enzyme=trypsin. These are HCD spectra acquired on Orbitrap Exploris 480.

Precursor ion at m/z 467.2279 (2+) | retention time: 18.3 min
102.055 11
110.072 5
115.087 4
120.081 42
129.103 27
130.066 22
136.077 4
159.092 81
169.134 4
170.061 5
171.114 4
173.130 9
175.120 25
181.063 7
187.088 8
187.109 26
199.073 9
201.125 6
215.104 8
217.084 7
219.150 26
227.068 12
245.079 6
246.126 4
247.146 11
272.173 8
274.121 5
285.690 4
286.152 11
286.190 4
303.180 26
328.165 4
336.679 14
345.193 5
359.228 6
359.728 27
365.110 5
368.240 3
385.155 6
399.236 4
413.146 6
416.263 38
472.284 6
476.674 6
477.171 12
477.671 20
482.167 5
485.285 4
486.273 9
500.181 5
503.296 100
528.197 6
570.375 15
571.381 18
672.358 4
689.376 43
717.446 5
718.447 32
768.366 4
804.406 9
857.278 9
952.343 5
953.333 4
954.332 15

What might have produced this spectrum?
EDWSLQR
Confidence in the match: near certain, 99%
Close rivals: n/a

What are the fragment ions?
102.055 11 a1
110.072 5 ?
115.087 4 ?
120.081 42 ?
129.103 27 ?
130.066 22 ?
136.077 4 ?
159.092 81 imm W
169.134 4 ?
170.061 5 ?
171.114 4 ?
173.130 9 internal-SL-CO
175.120 25 y1
181.063 7 ?
187.088 8 ?
187.109 26 ?
199.073 9 ?
201.125 6 internal-SL
215.104 8 ?
217.084 7 a2
219.150 26 ?
227.068 12 b2-H2O
245.079 6 b2
246.126 4 internal-WS-CO
247.146 11 ?
272.173 8 ?
274.121 5 internal-WS
285.690 4 ?
286.152 11 y2-NH3
286.190 4 ?
303.180 26 y2
328.165 4 ?
336.679 14 y5-NH3^2
345.193 5 y5^2
359.228 6 ?
359.728 27 ?
365.110 5 ?
368.240 3 ?
385.155 6 ?
399.236 4 y3-NH3
413.146 6 b3-H2O
416.263 38 y3
472.284 6 ?
476.674 6 ?
477.171 12 ?
477.671 20 ?
482.167 5 ?
485.285 4 y4-H2O
486.273 9 y4-NH3
500.181 5 b4-H2O
503.296 100 y4
528.197 6 ?
570.375 15 ?
571.381 18 ?
672.358 4 y5-NH3
689.376 43 y5
717.446 5 ?
718.447 32 ?
768.366 4 ?
804.406 9 y6
857.278 9 ?
952.343 5 ?
953.333 4 ?
954.332 15 ?